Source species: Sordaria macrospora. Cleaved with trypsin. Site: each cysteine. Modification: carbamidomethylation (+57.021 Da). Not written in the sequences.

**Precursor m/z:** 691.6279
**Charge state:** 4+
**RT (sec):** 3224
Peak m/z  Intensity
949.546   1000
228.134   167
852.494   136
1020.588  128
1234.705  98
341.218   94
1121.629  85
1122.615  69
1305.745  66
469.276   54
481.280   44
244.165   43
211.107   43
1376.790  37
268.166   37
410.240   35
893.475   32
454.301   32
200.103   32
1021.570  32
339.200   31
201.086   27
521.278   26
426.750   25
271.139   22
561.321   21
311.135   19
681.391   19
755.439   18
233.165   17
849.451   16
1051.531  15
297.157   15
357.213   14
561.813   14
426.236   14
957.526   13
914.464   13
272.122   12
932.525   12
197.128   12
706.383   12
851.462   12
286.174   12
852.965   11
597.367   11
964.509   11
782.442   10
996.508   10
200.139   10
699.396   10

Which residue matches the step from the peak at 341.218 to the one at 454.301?
The match is leucine or isoleucine (L/I): gap 113.083, residue mass 113.084.

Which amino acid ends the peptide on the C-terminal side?
Lysine, written K.

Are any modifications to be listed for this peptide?
No, none.

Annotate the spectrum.
244.17,y2 +PK
469.28,y4 +PQ
597.37,y5 +K
755.44,y7 +SA
852.49,y8 +P
426.75,y8²⁺
949.55,y9 +P
1020.59,y10 +A
1121.63,y11 +T
561.32,y11²⁺
1234.71,y12 +L
1305.75,y13 +A
1376.79,y14 +A
852.97,y17²⁺ +EAQ
228.13,b2 +VQ
341.22,b3 +L
454.30,b4 +L
699.40,b7 +SSA
932.53,y9-NH3
211.11,b2-NH3
681.39,b7-H2O
782.44,b8-H2O
200.14,a2
200.10,AQ internal
201.09,AE internal
268.17,ALT-H2O internal
271.14,AQA internal
272.12,AEA internal
286.17,ALT internal
357.21,AALT internal

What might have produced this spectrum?
VQLLSSATSTAEAQAALTAPPSAKPQPK (0.99)